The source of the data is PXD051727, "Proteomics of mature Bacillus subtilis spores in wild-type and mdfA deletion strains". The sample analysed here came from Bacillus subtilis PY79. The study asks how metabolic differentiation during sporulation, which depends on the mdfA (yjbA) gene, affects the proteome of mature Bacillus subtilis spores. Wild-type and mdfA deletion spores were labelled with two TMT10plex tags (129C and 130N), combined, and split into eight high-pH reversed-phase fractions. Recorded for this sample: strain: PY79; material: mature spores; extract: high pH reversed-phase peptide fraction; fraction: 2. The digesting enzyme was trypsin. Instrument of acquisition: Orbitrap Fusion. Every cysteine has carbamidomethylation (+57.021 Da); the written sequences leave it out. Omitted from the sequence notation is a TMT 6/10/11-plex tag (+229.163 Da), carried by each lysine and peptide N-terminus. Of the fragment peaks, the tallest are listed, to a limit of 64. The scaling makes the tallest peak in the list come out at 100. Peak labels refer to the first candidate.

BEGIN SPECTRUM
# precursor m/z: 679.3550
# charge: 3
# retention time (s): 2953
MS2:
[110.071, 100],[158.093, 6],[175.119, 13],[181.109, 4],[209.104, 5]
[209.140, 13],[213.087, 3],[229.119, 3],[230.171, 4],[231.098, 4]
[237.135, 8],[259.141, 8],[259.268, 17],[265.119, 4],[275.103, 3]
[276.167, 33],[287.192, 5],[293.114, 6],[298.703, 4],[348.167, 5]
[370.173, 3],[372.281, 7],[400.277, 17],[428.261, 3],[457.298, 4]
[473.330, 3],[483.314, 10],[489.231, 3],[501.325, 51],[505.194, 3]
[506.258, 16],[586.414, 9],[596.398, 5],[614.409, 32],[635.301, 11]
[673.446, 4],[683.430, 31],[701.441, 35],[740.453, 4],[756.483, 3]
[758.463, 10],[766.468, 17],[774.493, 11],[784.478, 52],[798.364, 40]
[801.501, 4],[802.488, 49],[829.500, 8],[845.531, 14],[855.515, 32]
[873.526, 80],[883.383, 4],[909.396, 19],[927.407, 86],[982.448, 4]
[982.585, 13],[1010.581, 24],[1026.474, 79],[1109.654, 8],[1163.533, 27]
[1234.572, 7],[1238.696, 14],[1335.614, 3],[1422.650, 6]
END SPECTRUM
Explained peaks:
y1 +R: 175.119
y2 +T: 276.167
y4 +TE: 506.258
y5 +E: 635.301
y6 +Y: 798.364
y7 +E: 927.407
y8 +V: 1026.474
y9 +H: 1163.533
y10 +A: 1234.572
y11 +T: 1335.614
y12 +S: 1422.650
b1 +G: 287.192
b2 +I: 400.277
b3 +T: 501.325
b4 +I: 614.409
b5 +S: 701.441
b6 +T: 802.488
b7 +A: 873.526
b8 +H: 1010.581
b9 +V: 1109.654
b10 +E: 1238.696
y1-NH3: 158.093
y2-NH3: 259.141
y4-NH3: 489.231
y7-H2O: 909.396
b3-H2O: 483.314
b4-H2O: 596.398
b5-H2O: 683.430
b6-H2O: 784.478
b7-H2O: 855.515
a2: 372.281
a3: 473.330
a4: 586.414
a5: 673.446
a6: 774.493
a7: 845.531
a8: 982.585
AH-CO internal: 181.109
AH internal: 209.104
HV-CO internal: 209.140
ET-H2O internal: 213.087
VE internal: 229.119
ET internal: 231.098
HV internal: 237.135
EY-CO internal: 265.119
EY-H2O internal: 275.103
EY internal: 293.114
immonium H: 110.071
intact tag: 230.171
Peptide: GITISTAHVEYETETR [99%]
Modified residues: only the fixed ones | Theoretical neutral mass: 2035.0425 Da | Precursor error: +0.3 ppm | Cleavages seen: 14 of 15 | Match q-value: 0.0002 | Protein: Elongation factor Tu (tuf, P33166) | Species: Bacillus subtilis | Precursor neutral mass: 2035.043 Da